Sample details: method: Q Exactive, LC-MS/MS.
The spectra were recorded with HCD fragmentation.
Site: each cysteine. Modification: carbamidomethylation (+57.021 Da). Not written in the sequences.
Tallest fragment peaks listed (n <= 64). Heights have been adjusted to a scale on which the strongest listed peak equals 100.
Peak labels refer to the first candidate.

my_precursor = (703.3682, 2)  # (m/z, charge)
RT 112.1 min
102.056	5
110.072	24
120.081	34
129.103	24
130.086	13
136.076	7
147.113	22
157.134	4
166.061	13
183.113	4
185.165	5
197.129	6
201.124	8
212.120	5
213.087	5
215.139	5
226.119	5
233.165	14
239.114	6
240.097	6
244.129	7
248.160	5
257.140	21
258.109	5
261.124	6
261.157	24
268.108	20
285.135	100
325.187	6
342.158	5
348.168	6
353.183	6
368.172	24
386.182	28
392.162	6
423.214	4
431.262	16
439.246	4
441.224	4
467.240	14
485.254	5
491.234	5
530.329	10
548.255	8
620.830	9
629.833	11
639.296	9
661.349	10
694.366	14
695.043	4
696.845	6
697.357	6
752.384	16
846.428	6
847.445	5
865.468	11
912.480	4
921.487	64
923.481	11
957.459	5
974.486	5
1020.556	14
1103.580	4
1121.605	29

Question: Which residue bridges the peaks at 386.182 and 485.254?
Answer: Gap 99.072: valine (V), residue mass 99.068.

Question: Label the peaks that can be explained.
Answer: 285.14 b2, 921.49 y8, 120.08 imm(F), 1121.61 y10, 386.18 b3, 261.16 y2, 110.07 imm(H), 368.17 b3-18, 129.10 y1-18, 147.11 y1, 257.14 a2, 431.26 y4, 467.24 b4-18, 1020.56 y9, 694.37 p-18(2+), 130.09 y1-17, 629.83 y11(2+), 530.33 y5, 620.83 y11-18(2+), 201.12 internal TV, 548.26 internal PYMVG, 136.08 imm(Y), 244.13 y2-17, 239.11 internal HT, 392.16 internal PYM, 261.12 internal PY, 197.13 internal VP, 491.23 internal VPYM, 485.25 b4, 957.46 b8-18, 183.11 internal TV-18

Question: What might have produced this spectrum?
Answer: FHTVPYMVGINK, confident

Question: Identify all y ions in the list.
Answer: y1, y2, y4, y5, y8, y9, y10 and y11.

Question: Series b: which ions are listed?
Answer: b2, b3 and b4.